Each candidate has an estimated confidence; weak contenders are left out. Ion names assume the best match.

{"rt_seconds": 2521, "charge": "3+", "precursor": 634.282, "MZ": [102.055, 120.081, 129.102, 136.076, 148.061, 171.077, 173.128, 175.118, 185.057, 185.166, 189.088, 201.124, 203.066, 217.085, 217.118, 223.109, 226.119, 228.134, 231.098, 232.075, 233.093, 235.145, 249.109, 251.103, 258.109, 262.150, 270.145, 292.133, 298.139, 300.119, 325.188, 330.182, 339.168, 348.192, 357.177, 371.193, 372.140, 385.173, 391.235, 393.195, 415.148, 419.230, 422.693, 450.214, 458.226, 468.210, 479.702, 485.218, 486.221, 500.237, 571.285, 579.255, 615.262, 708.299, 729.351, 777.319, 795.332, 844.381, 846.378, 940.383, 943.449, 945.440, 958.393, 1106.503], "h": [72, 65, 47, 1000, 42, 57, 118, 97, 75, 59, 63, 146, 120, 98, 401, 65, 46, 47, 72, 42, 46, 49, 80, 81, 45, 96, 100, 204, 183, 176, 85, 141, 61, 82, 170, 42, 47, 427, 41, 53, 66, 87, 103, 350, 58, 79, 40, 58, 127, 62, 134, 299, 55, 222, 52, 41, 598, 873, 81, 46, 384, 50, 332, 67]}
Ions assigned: y1 at 175.118, y2 at 262.150, y3 at 393.195, y4 at 450.214, y5 at 579.255, y6 at 708.299, y7 at 795.332, y8 at 958.393, y8++ at 479.702, y11++ at 615.262, b5 at 571.285, b7 at 729.351, b8 at 844.381, b8++ at 422.693, b9 at 943.449, b10 at 1106.503, y7-H2O at 777.319, y8-H2O at 940.383, internal-YS-CO at 223.109, internal-YS-H2O at 233.093, internal-YS at 251.103, imm(E) at 102.055, imm(Y) at 136.076
Top candidate: IRDADTGDVYSEEGMSR - confident
Molecular formula: C76H121N23O32S; Monoisotopic mass: 1899.8269 Da; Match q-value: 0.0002; Observed mass: 1899.824 Da; Order not fixed by the main ion series: I1-D5

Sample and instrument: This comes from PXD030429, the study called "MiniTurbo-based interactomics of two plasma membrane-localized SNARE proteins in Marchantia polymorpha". Species: Marchantia polymorpha. Digested with trypsin. Note that the data were acquired on Q Exactive with HCD fragmentation.